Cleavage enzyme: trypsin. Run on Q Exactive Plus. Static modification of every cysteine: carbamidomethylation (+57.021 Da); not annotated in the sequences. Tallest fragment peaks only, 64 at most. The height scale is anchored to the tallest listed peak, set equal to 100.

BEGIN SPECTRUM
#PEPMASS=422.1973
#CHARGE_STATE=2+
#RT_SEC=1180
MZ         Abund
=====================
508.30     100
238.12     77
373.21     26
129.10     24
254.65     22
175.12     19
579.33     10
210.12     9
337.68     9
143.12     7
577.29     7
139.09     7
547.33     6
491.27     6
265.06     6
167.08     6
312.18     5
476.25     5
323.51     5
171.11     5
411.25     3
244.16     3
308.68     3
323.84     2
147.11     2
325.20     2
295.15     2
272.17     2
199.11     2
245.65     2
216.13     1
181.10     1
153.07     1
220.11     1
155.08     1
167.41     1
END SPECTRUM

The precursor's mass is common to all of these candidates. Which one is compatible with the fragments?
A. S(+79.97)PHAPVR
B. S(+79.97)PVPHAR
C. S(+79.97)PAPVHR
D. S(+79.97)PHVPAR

C

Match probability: 99%
Peak annotations:
167.08 b2-H3PO4
175.12 y1
238.12 b3-H3PO4
254.65 y4++
265.06 b2
295.15 y2-NH3
312.18 y2
373.21 p-H3PO4++
411.25 y3
491.27 y4-NH3
508.30 y4
579.33 y5